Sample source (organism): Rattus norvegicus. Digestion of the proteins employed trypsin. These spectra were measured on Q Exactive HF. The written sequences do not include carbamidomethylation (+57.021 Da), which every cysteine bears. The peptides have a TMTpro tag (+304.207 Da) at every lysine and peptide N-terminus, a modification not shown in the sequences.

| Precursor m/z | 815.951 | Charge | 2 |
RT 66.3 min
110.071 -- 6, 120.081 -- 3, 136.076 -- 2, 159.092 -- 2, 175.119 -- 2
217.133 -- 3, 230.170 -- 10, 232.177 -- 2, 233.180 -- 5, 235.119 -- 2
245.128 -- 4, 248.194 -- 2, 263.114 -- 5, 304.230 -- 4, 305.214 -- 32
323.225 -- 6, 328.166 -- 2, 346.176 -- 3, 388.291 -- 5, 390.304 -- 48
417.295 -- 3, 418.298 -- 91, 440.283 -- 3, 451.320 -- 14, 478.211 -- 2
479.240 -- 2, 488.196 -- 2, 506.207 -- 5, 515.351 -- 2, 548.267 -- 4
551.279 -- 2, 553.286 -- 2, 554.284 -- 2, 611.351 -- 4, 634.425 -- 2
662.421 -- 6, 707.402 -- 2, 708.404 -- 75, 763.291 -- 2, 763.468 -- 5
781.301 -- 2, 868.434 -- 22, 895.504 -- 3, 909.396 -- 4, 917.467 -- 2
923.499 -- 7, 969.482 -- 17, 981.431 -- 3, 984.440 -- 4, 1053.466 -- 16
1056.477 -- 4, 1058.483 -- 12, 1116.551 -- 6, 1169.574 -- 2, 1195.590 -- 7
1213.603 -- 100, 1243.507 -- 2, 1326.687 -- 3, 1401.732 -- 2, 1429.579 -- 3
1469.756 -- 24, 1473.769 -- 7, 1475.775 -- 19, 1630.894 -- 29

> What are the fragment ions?
y1 +K: 451.320
y2 +C: 611.351
y3 +P: 708.404
y4 +C: 868.434
y5 +T: 969.482
y6 +F: 1116.551
y7 +P: 1213.603
b1 +I: 418.298
b2 +P: 515.351
b3 +F: 662.421
b4 +T: 763.468
b5 +C: 923.499
y7-H2O: 1195.590
a1: 390.304
a3: 634.425
a5: 895.504
parent: 1630.894
int. PF-CO: 217.133
int. PF: 245.128
int. PFT-H2O: 328.166
int. PFT: 346.176
int. PFTC: 506.207
int. PFTCPC: 763.291
F immonium: 120.081
tag ion: 305.214

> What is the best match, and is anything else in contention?
IPFTCPCK (high, 99%)

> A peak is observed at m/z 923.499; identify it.
m/z 923.499 is b5: the first 5 residues (IPFTC), charge 1+.